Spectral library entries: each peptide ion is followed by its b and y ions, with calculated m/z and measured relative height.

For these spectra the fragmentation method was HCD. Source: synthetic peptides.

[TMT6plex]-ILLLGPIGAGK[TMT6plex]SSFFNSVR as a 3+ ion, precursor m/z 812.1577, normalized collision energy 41
175.119 410 = y1
274.187 100 = y2
343.254 999 = b1
361.219 70 = y3
456.338 999 = b2
475.262 50 = y4
569.422 749 = b3
622.331 70 = y5
650.864 10 = y9++
679.375 70 = y10++
682.506 200 = b4
714.893 30 = y11++
739.528 380 = b5
743.404 90 = y12++
769.399 60 = y6
833.537 10 = b13++
848.473 50 = y14++
856.431 90 = y7
876.983 120 = y15++
933.525 50 = y16++
943.463 120 = y8
949.665 20 = b7
990.067 30 = y17++
1006.686 10 = b8
1046.609 30 = y18++
1300.721 20 = y9
1357.743 50 = y10
1428.780 20 = y11
1485.801 100 = y12
1598.885 60 = y13
1695.938 30 = y14
1752.959 80 = y15
1866.043 30 = y16

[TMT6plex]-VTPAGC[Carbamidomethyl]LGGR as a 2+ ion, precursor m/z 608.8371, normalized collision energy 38
175.119 380 = y1
232.140 40 = y2
289.162 80 = y3
329.239 909 = b1
394.198 60 = y8++
402.246 70 = y4
430.286 729 = b2
598.376 160 = b4
619.298 80 = y6
655.398 240 = b5
690.335 80 = y7
787.388 999 = y8
815.428 360 = b6
888.436 719 = y9
928.512 140 = b7
985.534 80 = b8

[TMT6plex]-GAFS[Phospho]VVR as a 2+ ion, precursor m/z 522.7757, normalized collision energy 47
175.119 999 = y1
274.187 80 = y2
287.192 140 = b1
358.229 390 = b2
373.256 60 = y3
505.297 260 = b3

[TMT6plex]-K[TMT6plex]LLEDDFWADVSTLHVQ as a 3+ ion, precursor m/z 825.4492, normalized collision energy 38
147.076 90 = y1
246.145 50 = y2
294.218 30 = b1++
350.760 40 = b2++
383.204 140 = y3
407.302 50 = b3++
471.823 50 = b4++
496.288 30 = y4
529.337 190 = b5++
586.850 559 = b6++
597.336 20 = y5
660.384 440 = b7++
700.512 20 = b2
753.424 270 = b8++
783.436 20 = y7
788.942 200 = b9++
813.596 10 = b3
846.456 999 = b10++
895.990 170 = b11++
898.463 20 = y8
939.506 60 = b12++
942.639 10 = b4
969.500 20 = y9
990.030 20 = b13++
1057.666 20 = b5
1172.693 60 = b6
1319.761 50 = b7